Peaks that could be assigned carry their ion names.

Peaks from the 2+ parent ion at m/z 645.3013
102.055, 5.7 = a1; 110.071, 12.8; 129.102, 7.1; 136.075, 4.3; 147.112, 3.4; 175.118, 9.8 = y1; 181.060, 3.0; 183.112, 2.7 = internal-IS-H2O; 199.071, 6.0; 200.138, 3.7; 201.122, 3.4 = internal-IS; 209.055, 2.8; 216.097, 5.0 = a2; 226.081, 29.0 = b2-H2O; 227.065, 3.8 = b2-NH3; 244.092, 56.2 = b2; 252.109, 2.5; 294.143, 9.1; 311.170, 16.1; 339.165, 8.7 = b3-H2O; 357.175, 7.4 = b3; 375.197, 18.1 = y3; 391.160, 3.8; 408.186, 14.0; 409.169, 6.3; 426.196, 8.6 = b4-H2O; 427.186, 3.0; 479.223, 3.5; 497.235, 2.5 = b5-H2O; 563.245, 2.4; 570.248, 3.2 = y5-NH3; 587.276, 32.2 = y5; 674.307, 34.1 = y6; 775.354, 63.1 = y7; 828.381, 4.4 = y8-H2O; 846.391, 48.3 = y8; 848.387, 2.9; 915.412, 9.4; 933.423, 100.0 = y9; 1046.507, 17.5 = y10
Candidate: ENISATSPDAER
Confidence: confident, 99%
Alternative assignments: nothing close
Modifications: none
Molecular formula: C51H84N16O23
Share of listed intensity explained: 80%
Cleavages seen: 8 of 11
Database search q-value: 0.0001
Protein match: DUF2947 domain-containing protein (VC_1310, Q9KSE7)
Precursor neutral mass: 1288.588 Da
Stretches of unproven order: E1-N2, P8-D9, A10-E11

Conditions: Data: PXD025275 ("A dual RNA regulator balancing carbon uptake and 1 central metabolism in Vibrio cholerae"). Origin (species): Vibrio cholerae O1 biovar El Tor str. N16961. The sample: material: cell lysate immunoprecipitate; genotype: wild type with SPA-tagged vcdP over-expression plasmid; treatment: anti-FLAG pull-down; medium: LB; time: mid-log phase. Protein cleavage by trypsin. Which instrument and fragmentation? Q Exactive Plus and HCD.